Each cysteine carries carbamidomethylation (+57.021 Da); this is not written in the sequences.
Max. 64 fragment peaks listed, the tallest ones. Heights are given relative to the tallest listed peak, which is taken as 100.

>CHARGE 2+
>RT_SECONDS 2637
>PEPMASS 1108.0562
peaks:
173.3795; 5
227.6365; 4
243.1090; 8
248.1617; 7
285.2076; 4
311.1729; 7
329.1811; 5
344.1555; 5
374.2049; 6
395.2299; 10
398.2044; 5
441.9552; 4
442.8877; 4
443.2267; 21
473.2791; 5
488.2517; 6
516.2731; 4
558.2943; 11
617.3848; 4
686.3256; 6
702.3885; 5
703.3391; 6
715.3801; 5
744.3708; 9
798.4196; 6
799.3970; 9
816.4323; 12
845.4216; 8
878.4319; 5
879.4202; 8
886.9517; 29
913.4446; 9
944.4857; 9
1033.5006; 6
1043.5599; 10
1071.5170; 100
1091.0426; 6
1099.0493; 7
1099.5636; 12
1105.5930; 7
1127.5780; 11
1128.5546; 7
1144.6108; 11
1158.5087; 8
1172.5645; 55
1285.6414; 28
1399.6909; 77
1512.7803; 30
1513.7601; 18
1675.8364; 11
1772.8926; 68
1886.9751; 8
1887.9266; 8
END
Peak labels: 243.1090 internal QN, 248.1617 y2, 311.1729 b3-H2O, 329.1811 b3, 344.1555 internal TQN, 395.2299 y3, 443.2267 b4, 488.2517 internal NPYL, 558.2943 y4, 686.3256 b6-NH3, 702.3885 internal PYLNLT, 703.3391 b6, 744.3708 y5, 798.4196 b7-H2O, 799.3970 b7-NH3, 816.4323 b7, 845.4216 y6, 878.4319 y14-NH3++, 886.9517 y14++, 913.4446 b8-NH3, 1043.5599 b9, 1071.5170 y8, 1099.0493 parent-H2O++, 1127.5780 b10-NH3, 1144.6108 b10, 1172.5645 y9, 1285.6414 y10, 1399.6909 y11, 1512.7803 y12, 1675.8364 y13, 1772.8926 y14
Proposed sequence: VTQNPYLNLTPETWYFTK [confident, 99%]
PTMs: none | Elemental formula: C105H151N23O30 | Monoisotopic mass: 2214.0997 Da | Matched intensity: 80% | Cleavages seen: 13 of 17 | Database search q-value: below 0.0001 | From protein: Periplasmic oligopeptide-binding protein (oppA, A0A0D8FXN5) | Protein positions: 609-626 | Residues the ladder does not order: V1-Q3, P11-E12, T17-K18

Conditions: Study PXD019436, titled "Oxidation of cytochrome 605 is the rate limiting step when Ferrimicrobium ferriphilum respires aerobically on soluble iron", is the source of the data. Sample source (organism): Ferrimicrobium acidiphilum DSM 19497. Sample conditions: strain: DSM 19497; material: cells. Peptides were produced with trypsin as the protease. Instrument: Orbitrap Fusion, HCD.